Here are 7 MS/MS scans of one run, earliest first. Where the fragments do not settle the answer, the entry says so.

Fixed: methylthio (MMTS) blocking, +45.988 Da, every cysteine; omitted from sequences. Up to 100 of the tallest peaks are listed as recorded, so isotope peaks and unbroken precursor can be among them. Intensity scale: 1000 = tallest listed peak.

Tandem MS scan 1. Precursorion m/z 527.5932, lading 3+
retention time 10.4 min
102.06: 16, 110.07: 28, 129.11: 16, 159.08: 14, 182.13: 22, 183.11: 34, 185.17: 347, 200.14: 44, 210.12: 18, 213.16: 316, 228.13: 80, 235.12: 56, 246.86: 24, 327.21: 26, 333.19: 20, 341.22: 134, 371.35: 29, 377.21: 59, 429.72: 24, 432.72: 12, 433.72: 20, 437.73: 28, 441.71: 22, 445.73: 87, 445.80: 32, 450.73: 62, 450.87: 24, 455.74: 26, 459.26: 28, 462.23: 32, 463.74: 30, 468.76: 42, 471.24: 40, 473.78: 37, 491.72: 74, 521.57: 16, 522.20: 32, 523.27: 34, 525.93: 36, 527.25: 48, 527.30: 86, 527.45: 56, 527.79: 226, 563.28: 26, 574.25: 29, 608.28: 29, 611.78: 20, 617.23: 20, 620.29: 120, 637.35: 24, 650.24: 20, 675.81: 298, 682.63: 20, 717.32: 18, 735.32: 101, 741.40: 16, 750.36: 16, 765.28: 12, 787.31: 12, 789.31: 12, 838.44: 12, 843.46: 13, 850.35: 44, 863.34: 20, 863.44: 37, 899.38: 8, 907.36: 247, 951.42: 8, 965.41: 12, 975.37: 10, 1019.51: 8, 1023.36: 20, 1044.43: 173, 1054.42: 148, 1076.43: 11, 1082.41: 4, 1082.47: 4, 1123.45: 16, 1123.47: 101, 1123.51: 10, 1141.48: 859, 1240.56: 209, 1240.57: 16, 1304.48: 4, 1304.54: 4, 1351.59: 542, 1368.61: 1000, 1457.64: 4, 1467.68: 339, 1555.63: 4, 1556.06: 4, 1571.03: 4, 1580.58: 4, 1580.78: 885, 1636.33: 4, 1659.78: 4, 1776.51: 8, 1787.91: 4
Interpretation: IVQVPHGDDGGETTR
Confidence in the match: 0.99
Modifications: none; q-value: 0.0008; Protein match: Uncharacterized protein (Tb11.01.8770, Q380Y7)
Fragment assignments: imm(H) 110.07, a2 185.17, internal VQ-CO 200.14, b2 213.16, internal VQ 228.13, internal PH 235.12, b3 341.22, y3 377.21, internal PHGDD 522.20, y5 563.28, y12-H2O^2 611.78, y6 620.29, y13-H2O^2 675.81, y7-H2O 717.32, y7 735.32, y8 850.35, y9 907.36, y10 1044.43, y11-H2O 1123.47, y11 1141.48, y12 1240.56, y13-NH3 1351.59, y13 1368.61, y14 1467.68, parent 1580.78

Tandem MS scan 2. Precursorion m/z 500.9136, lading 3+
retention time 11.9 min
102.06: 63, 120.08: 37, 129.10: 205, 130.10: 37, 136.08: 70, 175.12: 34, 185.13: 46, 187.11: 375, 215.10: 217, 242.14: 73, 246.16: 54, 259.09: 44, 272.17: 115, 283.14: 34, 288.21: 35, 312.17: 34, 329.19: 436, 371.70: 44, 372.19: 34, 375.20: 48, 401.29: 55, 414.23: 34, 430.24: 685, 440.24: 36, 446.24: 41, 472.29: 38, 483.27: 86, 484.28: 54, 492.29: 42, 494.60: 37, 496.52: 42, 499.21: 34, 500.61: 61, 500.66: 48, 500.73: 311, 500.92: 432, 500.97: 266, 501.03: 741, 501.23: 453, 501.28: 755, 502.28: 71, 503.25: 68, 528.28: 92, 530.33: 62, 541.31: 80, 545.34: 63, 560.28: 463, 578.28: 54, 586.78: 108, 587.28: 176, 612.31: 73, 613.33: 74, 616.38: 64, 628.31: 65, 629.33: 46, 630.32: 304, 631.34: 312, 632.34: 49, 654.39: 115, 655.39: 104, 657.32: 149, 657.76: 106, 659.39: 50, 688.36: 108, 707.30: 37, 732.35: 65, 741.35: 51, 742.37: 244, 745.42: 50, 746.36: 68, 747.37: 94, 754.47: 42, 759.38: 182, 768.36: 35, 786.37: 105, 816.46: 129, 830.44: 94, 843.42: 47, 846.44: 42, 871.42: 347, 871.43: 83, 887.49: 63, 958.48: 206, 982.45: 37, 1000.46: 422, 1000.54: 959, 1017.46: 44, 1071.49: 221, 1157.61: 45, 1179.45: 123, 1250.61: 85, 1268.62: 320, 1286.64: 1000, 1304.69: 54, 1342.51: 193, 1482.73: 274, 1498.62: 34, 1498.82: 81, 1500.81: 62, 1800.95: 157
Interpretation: DVLREEEEATGPR
Confidence in the match: 0.99
Modifications: none; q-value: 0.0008
Fragment assignments: imm(E) 102.06, y1 175.12, a2 187.11, b2 215.10, internal EE 259.09, y2 272.17, y3 329.19, y4 430.24, y5-H2O 483.27, b4 484.28, internal LREE 528.28, y10-H2O^2 578.28, b10^2 586.78, y10^2 587.28, y6-H2O 612.31, b5 613.33, y6 630.32, y7-H2O 741.35, b6 742.37, a7 843.42, b7 871.42, b8-H2O 982.45, b8 1000.46, y9 1017.46, b9 1071.49, y11-H2O 1268.62, y11 1286.64

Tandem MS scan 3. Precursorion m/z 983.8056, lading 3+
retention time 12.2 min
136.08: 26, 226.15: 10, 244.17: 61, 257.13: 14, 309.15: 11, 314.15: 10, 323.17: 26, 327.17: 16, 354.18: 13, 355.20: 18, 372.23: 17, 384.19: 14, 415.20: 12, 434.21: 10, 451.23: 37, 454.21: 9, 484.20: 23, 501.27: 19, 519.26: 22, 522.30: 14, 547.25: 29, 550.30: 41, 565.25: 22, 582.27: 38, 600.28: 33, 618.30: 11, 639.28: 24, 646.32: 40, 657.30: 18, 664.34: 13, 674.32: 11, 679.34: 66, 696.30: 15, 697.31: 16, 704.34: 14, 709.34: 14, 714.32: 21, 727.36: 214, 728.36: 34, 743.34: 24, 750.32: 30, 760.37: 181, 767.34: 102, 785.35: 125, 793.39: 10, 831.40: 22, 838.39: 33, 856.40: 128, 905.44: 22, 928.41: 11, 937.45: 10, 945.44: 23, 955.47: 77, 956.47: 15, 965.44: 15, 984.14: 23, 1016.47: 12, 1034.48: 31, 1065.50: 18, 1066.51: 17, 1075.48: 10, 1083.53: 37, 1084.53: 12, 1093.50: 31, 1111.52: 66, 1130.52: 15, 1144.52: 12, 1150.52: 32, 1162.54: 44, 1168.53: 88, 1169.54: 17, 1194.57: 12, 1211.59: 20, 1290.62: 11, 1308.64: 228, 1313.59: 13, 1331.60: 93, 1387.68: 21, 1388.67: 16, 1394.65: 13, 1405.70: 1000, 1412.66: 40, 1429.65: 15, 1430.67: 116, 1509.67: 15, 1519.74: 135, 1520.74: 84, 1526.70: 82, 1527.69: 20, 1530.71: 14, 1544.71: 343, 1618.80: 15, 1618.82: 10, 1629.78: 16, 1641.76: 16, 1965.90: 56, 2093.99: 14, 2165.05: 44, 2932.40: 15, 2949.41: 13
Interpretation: AGQGTGQGGAPTQGYVNPPQQVEPEEQPK
Confidence in the match: 0.99
Modifications: none; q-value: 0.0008; Protein match: Eukaryotic release factor 3, putative (Tb11.02.4030, Q385F3)
Fragment assignments: imm(Y) 136.08, y2-H2O 226.15, y2 244.17, b3 257.13, internal NPP 309.15, b4 314.15, internal PPQ 323.17, internal PTQ 327.17, internal PQQ 354.18, y3-NH3 355.20, y3 372.23, internal PTQG 384.19, b5 415.20, internal GYVN 434.21, internal PPQQ 451.23, b6-H2O 454.21, internal PEEQ 484.20, y4 501.27, internal PTQGY 547.25, internal PPQQV 550.30, b7 600.28, b8-H2O 639.28, y11-NH3^2 646.32, b8 657.30, internal PPQQVE 679.34, b9-H2O 696.30, y6-H2O 709.34, b9 714.32, y6 727.36, y6+i 728.36, y13^2 760.37, b10-H2O 767.34, b10 785.35, y7-H2O 838.39, y7 856.40, y8 955.47, y8+i 956.47, b12-H2O 965.44, y9 1083.53, y9+i 1084.53, b13-H2O 1093.50, b13 1111.52, b14-H2O 1150.52, b14 1168.53, b14+i 1169.54, y10-NH3 1194.57, y10 1211.59, y11-H2O 1290.62, y11 1308.64, b15-H2O 1313.59, b15 1331.60, y12-H2O 1387.68, y12 1405.70, b16-H2O 1412.66, b16 1430.67, y13 1519.74, y13+i 1520.74, b17-H2O 1526.70, b17-H2O+i 1527.69, b17 1544.71, y14 1618.80, b18 1641.76, b22 2093.99, y19 2165.05, parent 2949.41

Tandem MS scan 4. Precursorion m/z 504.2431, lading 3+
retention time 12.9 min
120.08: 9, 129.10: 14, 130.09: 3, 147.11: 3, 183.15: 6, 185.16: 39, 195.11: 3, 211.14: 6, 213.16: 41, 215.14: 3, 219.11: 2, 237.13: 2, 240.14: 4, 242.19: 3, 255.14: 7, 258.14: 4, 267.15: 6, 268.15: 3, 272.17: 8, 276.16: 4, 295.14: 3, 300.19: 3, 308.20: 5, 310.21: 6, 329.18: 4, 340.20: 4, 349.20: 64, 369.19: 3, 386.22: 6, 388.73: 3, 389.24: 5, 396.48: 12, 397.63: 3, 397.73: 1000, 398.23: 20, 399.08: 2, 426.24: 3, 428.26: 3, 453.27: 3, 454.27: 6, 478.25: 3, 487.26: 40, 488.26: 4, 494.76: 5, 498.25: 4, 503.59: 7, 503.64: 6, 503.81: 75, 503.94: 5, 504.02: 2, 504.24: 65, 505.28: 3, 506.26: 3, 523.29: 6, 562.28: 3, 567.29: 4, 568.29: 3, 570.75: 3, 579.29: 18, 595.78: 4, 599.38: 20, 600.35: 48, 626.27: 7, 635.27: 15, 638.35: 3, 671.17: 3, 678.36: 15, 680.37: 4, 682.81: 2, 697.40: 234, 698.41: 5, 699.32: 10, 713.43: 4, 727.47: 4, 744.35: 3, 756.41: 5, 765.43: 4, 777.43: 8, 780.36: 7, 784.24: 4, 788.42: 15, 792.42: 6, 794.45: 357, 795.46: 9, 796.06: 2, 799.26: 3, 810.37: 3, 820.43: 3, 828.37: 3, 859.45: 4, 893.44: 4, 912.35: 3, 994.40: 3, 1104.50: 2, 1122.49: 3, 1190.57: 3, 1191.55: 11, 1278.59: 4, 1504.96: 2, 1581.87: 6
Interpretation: LKECCDKPLLEK
Confidence in the match: 0.60
Fragment assignments: y1-H2O 129.10, y1-NH3 130.09, y1 147.11, b2 242.19, y2-H2O 258.14, y2 276.16, y5^2 300.19, y3 389.24, parent-H2O^3 498.25, parent^3 504.24, y9^2 570.75, y5 599.38, y10-H2O^2 626.27, y10^2 635.27, b11^2 682.81, y11^2 699.32, y6 727.47, b6 784.24, b7 912.35, b9 1122.49
Probable co-eluting peptide: VLPPLTNPR, charge 2, m/z 503.81; its peaks: b2 213.16, y2 272.17, b3 310.21, y3 386.22, y4 487.26, y5 600.35, y6 697.40, y7 794.45

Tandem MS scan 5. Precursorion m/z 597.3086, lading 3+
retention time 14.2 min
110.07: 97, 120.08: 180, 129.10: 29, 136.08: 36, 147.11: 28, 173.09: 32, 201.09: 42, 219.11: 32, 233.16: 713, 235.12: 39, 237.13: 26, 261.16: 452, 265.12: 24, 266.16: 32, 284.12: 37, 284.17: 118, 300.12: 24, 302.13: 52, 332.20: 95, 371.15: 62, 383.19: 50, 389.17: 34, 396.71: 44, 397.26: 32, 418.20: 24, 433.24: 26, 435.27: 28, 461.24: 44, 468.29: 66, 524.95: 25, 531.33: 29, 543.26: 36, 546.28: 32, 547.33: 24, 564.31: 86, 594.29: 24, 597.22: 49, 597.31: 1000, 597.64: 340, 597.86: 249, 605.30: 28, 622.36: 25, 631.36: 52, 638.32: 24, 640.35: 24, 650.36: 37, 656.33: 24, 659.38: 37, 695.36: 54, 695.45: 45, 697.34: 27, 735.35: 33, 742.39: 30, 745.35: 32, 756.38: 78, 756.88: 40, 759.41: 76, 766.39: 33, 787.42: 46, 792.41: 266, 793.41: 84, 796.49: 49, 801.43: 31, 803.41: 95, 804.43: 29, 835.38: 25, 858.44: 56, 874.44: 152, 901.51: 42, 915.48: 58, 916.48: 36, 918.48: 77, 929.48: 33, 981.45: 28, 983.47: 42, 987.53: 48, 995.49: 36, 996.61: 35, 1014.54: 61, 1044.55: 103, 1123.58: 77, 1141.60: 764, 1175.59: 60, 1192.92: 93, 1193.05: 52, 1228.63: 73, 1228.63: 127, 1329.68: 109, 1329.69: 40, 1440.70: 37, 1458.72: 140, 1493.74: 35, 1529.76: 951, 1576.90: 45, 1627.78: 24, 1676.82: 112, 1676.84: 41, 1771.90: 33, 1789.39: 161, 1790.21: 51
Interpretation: LFAETSPGLDQYAIHK
Confidence in the match: 0.99
Modifications: none; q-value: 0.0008; Protein match: CCT-theta (Tb10.6k15.2330, Q38AE5)
Fragment assignments: imm(H) 110.07, imm(F) 120.08, y1-H2O 129.10, imm(Y) 136.08, y1 147.11, internal AE-CO 173.09, internal AE 201.09, internal FA 219.11, a2 233.16, b2 261.16, y2-H2O 266.16, y2 284.17, b3 332.20, internal PGLD 383.19, internal AETS 389.17, a4 433.24, b4 461.24, y4 468.29, parent^3 597.31, parent^3+i 597.64, y5 631.36, y6-NH3 742.39, y14-H2O^2 756.38, y14-H2O^2+i 756.88, y6 759.41, y7 874.44, y8 987.53, y9 1044.55, y10 1141.60, y11 1228.63, y12 1329.68, y13 1458.72, y14 1529.76, y15 1676.82

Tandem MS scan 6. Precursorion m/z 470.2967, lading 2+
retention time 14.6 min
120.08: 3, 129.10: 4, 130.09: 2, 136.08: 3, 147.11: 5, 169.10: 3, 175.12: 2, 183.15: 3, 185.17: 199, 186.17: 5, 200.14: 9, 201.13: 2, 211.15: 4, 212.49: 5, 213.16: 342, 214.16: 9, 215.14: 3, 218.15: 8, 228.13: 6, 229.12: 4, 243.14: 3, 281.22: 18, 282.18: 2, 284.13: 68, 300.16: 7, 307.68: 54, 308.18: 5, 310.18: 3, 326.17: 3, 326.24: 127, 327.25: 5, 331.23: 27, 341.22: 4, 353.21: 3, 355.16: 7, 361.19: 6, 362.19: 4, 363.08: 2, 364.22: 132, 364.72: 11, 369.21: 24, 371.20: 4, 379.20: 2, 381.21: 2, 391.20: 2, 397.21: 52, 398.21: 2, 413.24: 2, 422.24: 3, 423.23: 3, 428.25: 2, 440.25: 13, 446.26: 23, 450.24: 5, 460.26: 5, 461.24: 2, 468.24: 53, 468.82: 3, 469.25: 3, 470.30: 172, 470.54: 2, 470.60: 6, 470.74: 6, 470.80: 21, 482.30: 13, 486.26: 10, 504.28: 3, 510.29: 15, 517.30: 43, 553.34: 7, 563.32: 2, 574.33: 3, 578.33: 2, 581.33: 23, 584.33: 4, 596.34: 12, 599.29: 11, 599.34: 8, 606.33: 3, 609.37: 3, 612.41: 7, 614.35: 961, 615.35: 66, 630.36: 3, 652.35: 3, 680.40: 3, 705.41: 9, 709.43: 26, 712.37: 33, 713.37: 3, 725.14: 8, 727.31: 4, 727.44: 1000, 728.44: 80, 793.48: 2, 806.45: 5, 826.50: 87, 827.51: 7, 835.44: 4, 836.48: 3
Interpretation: LVLPADLAK
Confidence in the match: 0.99
Modifications: none; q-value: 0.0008
Fragment assignments: y1-H2O 129.10, y1-NH3 130.09, y1 147.11, internal PA 169.10, internal LP-CO 183.15, a2 185.17, a2+i 186.17, y2-H2O 200.14, y2-NH3 201.13, internal LP 211.15, b2 213.16, b2+i 214.16, y2 218.15, internal DL 229.12, internal LPA 282.18, internal PAD 284.13, internal ADL 300.16, y6^2 307.68, y6^2+i 308.18, b3 326.24, b3+i 327.25, y3 331.23, y7^2 364.22, y7^2+i 364.72, internal ADLA 371.20, internal LPAD 397.21, internal LPAD+i 398.21, y4-H2O 428.25, y4 446.26, internal PADLA 468.24, internal PADLA+i 469.25, parent^2 470.30, y5 517.30, y6-H2O 596.34, b6 609.37, y6 614.35, y6+i 615.35, y7-H2O 709.43, y7 727.44, y7+i 728.44, b8 793.48, y8 826.50, y8+i 827.51

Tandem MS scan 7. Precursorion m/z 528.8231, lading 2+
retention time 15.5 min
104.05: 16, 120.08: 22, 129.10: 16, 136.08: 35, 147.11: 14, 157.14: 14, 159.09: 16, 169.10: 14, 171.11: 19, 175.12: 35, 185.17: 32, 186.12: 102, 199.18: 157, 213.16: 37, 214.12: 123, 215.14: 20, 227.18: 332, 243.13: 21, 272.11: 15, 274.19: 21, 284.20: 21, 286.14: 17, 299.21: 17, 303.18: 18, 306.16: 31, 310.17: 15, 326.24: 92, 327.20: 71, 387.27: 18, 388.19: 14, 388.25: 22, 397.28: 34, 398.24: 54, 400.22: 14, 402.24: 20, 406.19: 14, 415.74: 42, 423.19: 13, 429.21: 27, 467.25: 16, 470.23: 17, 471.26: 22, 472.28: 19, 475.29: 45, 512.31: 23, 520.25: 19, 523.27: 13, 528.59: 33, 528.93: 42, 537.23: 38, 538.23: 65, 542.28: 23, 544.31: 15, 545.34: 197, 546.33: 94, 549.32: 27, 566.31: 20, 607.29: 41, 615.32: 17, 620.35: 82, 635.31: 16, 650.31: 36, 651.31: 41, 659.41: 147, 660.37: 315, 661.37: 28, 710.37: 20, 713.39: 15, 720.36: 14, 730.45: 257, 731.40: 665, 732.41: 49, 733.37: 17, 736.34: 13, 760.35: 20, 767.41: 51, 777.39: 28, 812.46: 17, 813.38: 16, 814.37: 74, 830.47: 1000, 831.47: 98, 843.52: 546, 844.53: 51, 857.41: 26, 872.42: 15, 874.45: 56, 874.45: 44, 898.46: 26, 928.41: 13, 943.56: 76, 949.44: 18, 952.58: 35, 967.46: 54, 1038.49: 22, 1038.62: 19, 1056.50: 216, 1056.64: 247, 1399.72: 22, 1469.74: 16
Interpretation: NVLAIASGALK
Confidence in the match: 0.99
Modifications: none; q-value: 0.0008; Protein match: Glycerol-3-phosphate dehydrogenase [NAD(+)], glycosomal (GPD, P90593)
Fragment assignments: y1-H2O 129.10, y1 147.11, a2 186.12, b2 214.12, internal VLA 284.20, a3 299.21, b3-NH3 310.17, b3 327.20, y4 388.25, internal VLAI 397.28, b4 398.24, y5 475.29, y6 546.33, y7 659.41, y8 730.45, y9 843.52, y9+i 844.53, parent 1056.64

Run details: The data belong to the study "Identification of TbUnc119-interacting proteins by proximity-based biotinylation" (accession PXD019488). Organism: Trypanosoma brucei. The study seeks binding partners of the cargo carrier protein Unc119 in Trypanosoma brucei, to test for a lipidated intraflagellar transport pathway. BioID2 biotin ligase was fused to the N- or C-terminus of TbUnc119 and expressed from a cumate-inducible system in procyclic cells. Biotinylated proteins were affinity-purified and identified by LC-MS/MS with emPAI scoring. Sample details: strain: procyclic form; material: cells; genotype: N-terminal BioID2 fusion of TbUnc119 (3HA-BioID2-TbUnc119), cumate-inducible; treatment: proximity biotinylation bait: TbUnc119; extract: streptavidin affinity-purified biotinylated proteins, on-bead trypsin digest. Protease for the digest: trypsin. The data come from TripleTOF 5600.